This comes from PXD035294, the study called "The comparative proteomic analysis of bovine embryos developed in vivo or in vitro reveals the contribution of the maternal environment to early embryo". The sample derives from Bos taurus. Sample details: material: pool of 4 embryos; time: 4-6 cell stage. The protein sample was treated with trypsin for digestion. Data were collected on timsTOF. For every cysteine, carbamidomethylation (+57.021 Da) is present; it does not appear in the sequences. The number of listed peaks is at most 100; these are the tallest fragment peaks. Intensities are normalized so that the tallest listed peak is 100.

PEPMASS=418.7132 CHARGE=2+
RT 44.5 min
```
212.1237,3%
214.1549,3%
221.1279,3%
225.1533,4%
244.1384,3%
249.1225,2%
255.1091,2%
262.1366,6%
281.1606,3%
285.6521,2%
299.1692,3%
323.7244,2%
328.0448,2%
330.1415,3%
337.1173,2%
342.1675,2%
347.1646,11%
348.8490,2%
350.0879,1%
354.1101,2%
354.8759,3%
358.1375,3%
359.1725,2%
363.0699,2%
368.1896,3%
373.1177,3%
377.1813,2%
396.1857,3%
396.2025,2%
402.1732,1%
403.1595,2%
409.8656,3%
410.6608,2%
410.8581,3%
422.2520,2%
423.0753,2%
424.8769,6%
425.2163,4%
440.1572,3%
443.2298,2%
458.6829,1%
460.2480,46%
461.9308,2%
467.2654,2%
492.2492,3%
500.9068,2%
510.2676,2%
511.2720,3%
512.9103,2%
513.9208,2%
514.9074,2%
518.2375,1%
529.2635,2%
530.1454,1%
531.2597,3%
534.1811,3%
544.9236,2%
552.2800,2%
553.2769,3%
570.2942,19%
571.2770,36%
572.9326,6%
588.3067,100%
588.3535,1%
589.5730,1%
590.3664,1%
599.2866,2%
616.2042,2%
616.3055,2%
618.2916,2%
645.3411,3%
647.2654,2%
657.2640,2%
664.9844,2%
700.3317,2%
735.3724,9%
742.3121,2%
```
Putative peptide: TFQLGDR
Certainty: probable, 90%
Formula: C36H57N11O12; Calculated mass: 835.4188 Da; Matched intensity: 61%; Source protein: Zona pellucida sperm-binding protein 3 (ZP3, P48830); Residues: 188-194; Taxon: Bos taurus; Measured neutral mass: 835.412 Da; Specificity: one end was not made by the enzyme; Residues whose order the peaks leave open: G5-R7
Peak labels:
mz,ion
221.1279,a2
249.1225,b2
285.6521,y5-H2O(2+)
299.1692,internal-QLG
330.1415,y3-NH3
347.1646,y3
359.1725,b3-H2O
368.1896,y6(2+)
377.1813,b3
460.2480,y4
570.2942,y5-H2O
571.2770,y5-NH3
588.3067,y5
735.3724,y6